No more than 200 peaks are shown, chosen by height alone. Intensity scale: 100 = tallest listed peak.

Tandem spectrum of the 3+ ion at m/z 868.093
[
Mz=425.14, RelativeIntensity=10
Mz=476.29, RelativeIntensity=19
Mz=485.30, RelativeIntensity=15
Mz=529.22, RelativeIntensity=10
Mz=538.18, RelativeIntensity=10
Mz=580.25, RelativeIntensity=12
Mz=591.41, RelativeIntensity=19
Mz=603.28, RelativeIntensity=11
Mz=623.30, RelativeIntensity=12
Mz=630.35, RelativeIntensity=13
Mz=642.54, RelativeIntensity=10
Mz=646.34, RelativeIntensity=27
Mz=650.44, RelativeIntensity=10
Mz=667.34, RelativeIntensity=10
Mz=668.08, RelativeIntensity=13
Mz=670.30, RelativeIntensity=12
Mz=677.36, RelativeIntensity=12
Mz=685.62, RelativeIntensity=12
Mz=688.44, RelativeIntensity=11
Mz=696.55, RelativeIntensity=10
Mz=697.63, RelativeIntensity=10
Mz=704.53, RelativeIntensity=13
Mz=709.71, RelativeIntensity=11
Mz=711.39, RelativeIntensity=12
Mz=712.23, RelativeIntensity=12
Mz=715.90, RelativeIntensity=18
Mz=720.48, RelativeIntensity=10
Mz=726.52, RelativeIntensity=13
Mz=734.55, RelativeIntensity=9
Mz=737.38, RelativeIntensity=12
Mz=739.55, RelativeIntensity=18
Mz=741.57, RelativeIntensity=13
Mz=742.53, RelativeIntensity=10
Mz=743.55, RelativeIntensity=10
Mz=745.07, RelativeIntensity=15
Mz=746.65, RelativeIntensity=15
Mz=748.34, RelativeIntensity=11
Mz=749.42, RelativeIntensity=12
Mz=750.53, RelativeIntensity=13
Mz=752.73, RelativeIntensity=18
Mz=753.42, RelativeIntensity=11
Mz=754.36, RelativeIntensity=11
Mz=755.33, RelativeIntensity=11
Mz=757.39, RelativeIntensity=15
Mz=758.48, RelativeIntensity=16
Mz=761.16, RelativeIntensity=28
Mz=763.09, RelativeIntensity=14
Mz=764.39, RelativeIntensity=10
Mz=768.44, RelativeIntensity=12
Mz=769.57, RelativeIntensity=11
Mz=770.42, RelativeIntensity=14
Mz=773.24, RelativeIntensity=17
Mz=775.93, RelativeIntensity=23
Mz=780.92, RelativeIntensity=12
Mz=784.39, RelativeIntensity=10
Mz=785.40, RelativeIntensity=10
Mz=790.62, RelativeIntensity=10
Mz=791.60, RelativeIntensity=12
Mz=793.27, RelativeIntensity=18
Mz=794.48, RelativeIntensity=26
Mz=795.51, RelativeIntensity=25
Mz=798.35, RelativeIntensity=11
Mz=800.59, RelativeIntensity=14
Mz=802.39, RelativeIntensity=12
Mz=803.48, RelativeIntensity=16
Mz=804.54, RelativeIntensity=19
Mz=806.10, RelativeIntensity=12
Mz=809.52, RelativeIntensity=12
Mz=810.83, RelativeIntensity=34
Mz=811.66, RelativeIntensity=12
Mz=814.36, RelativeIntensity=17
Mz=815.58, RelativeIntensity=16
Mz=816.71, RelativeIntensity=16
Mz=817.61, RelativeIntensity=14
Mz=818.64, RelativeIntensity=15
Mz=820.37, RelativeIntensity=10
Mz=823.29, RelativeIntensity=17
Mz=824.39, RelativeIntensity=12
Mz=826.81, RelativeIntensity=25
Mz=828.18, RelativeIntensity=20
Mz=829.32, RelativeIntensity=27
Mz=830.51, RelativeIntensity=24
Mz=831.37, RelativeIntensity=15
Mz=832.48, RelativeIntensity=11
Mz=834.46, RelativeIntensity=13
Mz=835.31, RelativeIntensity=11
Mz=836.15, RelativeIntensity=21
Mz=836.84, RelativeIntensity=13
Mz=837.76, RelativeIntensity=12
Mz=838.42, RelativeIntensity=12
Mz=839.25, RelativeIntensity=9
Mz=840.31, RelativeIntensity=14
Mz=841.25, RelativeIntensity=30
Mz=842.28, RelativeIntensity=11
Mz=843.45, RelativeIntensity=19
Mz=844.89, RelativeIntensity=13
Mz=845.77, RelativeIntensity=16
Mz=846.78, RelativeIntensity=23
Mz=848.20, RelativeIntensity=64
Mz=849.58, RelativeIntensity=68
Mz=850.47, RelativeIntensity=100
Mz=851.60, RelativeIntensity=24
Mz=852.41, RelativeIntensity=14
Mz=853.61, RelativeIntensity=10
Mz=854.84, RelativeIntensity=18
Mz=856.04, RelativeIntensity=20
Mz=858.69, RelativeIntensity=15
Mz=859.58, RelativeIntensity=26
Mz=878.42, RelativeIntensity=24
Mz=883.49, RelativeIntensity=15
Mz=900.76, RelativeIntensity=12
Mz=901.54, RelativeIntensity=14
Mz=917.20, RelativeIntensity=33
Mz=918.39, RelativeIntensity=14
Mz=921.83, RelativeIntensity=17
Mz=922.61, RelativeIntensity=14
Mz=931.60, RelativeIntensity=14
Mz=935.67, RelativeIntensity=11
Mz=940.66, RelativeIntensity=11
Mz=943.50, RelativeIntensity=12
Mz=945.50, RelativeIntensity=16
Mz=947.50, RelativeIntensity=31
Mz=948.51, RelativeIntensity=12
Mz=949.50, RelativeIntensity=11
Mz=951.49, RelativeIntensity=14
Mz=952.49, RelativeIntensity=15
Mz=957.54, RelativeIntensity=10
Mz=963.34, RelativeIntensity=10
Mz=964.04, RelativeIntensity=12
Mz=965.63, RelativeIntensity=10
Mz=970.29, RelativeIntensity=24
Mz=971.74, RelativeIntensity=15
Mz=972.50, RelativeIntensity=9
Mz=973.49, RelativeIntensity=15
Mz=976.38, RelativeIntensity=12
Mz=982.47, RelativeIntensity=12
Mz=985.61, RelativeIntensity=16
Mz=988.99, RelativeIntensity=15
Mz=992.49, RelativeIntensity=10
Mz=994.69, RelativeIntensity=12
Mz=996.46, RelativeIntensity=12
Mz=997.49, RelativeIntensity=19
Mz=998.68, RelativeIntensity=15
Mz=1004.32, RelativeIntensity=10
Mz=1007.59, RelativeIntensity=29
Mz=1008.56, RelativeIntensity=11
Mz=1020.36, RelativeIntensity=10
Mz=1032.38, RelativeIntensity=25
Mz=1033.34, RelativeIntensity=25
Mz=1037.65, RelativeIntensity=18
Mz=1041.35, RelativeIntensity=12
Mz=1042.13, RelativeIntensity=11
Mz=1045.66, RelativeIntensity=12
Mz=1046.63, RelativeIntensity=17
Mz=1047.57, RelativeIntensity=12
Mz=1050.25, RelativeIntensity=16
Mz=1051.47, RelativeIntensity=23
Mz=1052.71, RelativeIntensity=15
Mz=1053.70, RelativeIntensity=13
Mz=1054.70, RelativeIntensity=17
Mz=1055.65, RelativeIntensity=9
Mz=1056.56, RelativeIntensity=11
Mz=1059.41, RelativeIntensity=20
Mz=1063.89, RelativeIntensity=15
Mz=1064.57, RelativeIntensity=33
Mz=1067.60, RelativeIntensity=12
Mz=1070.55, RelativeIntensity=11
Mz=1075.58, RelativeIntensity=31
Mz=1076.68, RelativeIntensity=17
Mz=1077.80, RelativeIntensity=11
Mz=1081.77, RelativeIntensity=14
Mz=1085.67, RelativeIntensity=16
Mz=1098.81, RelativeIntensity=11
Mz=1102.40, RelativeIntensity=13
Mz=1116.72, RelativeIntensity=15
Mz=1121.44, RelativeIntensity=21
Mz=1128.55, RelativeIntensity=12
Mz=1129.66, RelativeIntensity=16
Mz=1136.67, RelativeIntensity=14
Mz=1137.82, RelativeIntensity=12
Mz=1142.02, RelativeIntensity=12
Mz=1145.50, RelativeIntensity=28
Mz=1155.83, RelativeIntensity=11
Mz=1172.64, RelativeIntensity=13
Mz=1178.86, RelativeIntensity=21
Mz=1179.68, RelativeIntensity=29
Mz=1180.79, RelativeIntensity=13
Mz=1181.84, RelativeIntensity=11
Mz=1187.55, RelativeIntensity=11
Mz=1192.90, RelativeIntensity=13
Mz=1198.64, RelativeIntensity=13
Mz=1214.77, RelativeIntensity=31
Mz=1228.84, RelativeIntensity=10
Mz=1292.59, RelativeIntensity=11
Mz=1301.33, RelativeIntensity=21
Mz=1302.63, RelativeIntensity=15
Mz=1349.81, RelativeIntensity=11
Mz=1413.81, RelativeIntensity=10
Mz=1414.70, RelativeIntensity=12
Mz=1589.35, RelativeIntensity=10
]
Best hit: IESQEGIDNADEILQVSDGLMVAR (firm, 99%)
PTMs: none
Molecular formula: C108H180N30O42S
Calculated mass: 2601.2592 Da
Backbone bonds with an ion: 10 of 23
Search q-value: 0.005
Precursor neutral mass: 2601.257 Da
Order not fixed by the main ion series: I1-I7, D8-I13, S17-D18, V22-A23
What each peak is: 848.20 y8; 1214.77 b23++; 1075.58 y10; 947.50 y9; 1007.59 b19++; 646.34 y6; 476.29 y4; 1076.68 y10 isotope; 1129.66 b21++; 757.39 b7; 948.51 y9 isotope; 1414.70 b13

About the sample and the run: The protease here was trypsin. Fragmentation: CID; instrument: LTQ Orbitrap Velos. Fragment masses are of low resolution, good to about 0.5 m/z.